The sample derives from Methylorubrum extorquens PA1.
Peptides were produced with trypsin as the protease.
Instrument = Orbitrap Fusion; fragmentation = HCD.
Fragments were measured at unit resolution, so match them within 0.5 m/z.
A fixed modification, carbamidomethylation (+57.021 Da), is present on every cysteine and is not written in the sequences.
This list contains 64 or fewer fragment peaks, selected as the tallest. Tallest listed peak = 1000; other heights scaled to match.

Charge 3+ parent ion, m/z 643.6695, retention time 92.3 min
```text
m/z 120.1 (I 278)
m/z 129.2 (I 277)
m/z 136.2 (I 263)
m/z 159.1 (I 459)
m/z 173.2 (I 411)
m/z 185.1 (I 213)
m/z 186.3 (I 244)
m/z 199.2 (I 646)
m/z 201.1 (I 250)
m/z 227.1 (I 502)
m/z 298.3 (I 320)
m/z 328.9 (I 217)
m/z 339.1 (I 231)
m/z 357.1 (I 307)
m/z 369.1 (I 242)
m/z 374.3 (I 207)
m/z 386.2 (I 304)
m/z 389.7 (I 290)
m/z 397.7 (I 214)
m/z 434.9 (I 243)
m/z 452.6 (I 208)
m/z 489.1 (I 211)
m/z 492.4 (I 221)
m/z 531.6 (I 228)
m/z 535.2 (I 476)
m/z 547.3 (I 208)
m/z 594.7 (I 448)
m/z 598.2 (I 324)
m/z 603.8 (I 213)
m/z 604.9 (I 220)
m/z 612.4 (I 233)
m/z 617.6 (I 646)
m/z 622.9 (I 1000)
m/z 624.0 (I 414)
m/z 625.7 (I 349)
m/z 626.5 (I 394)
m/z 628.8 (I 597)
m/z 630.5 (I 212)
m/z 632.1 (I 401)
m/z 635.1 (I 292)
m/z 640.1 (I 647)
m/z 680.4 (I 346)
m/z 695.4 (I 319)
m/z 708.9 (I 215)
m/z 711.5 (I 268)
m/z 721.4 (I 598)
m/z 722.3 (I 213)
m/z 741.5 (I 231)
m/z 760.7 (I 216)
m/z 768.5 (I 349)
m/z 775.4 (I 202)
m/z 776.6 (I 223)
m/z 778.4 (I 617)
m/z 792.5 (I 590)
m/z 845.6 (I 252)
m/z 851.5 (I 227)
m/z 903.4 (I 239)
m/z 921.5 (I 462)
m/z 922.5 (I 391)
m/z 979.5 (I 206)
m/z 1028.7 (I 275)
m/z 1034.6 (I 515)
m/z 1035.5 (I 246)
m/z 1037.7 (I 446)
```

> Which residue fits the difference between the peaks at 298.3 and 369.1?
The gap is 70.8, which matches alanine (A), residue mass 71.0.

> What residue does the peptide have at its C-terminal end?
R, that is, arginine.

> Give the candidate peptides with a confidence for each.
1. LLAAPSATAVLEAWCAER (0.99)

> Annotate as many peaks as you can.
  535.2 y(4)
  721.4 y(5)
  792.5 y(6)
  921.5 y(7)
  1034.6 y(8)
  227.1 b(2)
  298.3 b(3)
  369.1 b(4)
  604.9 b(13) 2+
  775.4 y(6)-NH3
  903.4 y(7)-H2O
  199.2 a(2)
  159.1 W immonium
  722.3 y(5) iso1
  1035.5 y(8) iso1

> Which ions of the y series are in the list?
y4, y5, y6, y7 and y8.

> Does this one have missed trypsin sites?
Missed cleavages: none.

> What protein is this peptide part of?
Uncharacterized protein (KEC54_13445, A0AAX3WMS1), residues 60 to 77; number of other genes with the same peptide: 1.

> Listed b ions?
b2, b3, b4 and b13.